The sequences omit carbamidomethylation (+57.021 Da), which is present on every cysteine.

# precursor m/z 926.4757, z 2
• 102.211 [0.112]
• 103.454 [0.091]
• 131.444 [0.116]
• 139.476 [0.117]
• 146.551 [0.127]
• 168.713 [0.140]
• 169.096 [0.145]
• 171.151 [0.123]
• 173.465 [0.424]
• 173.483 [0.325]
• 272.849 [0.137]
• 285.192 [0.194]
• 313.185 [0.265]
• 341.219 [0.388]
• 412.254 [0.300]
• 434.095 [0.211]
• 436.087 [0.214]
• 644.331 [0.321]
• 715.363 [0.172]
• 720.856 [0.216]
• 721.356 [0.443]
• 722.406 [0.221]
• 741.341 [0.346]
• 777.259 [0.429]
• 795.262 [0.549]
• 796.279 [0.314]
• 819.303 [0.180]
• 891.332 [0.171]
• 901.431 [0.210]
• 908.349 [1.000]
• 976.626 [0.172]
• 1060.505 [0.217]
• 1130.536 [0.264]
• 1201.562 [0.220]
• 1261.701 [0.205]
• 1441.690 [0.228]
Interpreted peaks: 644.331 -> y6; 715.363 -> y7 +A; 901.431 -> y9 +AD; 1130.536 -> y12 +AAS; 1201.562 -> y13 +A; 720.856 -> y16++ +PAA; 341.219 -> b4; 412.254 -> b5 +A; 722.406 -> b9; 171.151 -> a2; 313.185 -> int VAAA
Top hit: VVAAAPAAAAASADAPAAEEK, 0.90
Mods: none; Precursor mass error: -0.3 ppm; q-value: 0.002; Organism: Schizosaccharomyces japonicus; Measured neutral mass: 1850.937 Da; Cleavage: one end was not made by the enzyme

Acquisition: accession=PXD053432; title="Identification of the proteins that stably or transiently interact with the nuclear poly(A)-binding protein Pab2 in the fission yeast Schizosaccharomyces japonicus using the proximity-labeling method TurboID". The sample originates from Schizosaccharomyces japonicus. The study asks which proteins stably or transiently associate with the nuclear poly(A)-binding protein Pab2 in fission yeast Schizosaccharomyces japonicus, as part of work on Pab2's role in centromeric heterochromatin. Biotinylated proteins from a strain expressing Pab2-TurboID were compared with those from the untagged parental strain. Conditions of this sample: material: vegetative cells; genotype: Pab2-TurboID fusion; treatment: bait: Pab2-TurboID proximity labeling; extract: streptavidin enrichment of biotinylated proteins. The digesting enzyme was trypsin. Setup: Orbitrap Fusion, HCD.